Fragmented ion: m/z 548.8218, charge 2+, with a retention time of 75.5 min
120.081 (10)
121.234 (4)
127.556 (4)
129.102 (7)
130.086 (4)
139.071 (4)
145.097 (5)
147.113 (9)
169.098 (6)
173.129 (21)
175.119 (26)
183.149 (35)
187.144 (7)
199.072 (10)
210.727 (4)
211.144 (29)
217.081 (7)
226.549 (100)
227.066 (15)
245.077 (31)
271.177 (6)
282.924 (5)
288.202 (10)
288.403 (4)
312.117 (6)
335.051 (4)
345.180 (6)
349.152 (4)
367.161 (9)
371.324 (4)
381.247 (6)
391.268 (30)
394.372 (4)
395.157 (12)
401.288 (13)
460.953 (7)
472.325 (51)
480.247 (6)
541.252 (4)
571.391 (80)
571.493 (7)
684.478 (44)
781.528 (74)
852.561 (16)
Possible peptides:
- EDAPLVAILR	confident
Calculated monoisotopic mass: 1095.6288 Da | Precursor mass error: +0.2 ppm | Bond coverage: 8 of 9 | From protein: amidase (FOMPIDRAFT_130741, S8EQX9) | Location: 156-165 | Measured neutral mass: 1095.629 Da | Residues the ladder does not order: E1-D2
Peak labels:
571.391  y5
781.528  y7
472.325  y4
684.478  y6
183.149  int. PL-28
245.077  b2
391.268  y7(2+)
211.144  int. PL
175.119  y1
852.561  y8
227.066  b2-18
401.288  y3
395.157  b4-18
288.202  y2
217.081  a2
381.247  int. APLV
271.177  y2-17
169.098  int. AP

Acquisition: Sample from Fomitopsis pinicola. Protein digestion was performed with trypsin. Instrument = Orbitrap Exploris 480.